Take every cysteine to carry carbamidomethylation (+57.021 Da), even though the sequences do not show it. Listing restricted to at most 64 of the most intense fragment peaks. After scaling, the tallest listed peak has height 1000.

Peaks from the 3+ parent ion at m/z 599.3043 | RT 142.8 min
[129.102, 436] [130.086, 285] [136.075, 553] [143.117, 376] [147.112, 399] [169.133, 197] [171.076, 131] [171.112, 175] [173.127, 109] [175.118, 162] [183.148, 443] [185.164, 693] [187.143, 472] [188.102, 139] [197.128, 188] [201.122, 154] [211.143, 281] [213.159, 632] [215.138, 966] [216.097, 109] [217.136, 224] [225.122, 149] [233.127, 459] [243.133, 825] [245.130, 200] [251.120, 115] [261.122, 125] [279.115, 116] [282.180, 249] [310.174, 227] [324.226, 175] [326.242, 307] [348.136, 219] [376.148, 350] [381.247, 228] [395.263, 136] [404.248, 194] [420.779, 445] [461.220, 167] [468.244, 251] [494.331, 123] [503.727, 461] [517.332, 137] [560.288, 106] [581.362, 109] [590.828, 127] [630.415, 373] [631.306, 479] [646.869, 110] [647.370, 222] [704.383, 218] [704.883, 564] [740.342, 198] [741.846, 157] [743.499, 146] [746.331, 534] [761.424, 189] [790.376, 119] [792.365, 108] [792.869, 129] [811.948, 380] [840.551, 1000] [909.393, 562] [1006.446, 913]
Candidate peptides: {"LVIMFSVPYDYGTYK": "very high, 99%"}
PTMs: none; Monoisotopic mass: 1794.8902 Da; Precursor mass error: +0.5 ppm; Matched intensity: 37%; Cleavages seen: 9 of 14; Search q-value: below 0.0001
Marked peaks: 147.112 y1, 310.174 y2, 468.244 y4, 631.306 y5, 746.331 y6, 909.393 y7, 1006.446 y8, 503.727 y8²⁺, 792.365 y13²⁺, 213.159 b2, 326.242 b3, 129.102 y1-H2O, 130.086 y1-NH3, 185.164 a2, 376.148 internal PYD, 136.075 Y immonium, 792.869 y13²⁺ iso1
Likely co-fragmented peptide: ELLPILISGIK, 2+, precursor 598.39. Ions: 243.133 b2, 404.248 y4, 517.332 y5, 630.415 y6, 743.499 y7, 840.551 y8

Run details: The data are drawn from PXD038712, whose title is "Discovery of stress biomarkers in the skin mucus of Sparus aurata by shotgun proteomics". The sample analysed here came from Sparus aurata. The sample: material: skin mucus; treatment: repeated net-handling. Protease used: trypsin. Instrument for these spectra: Q Exactive.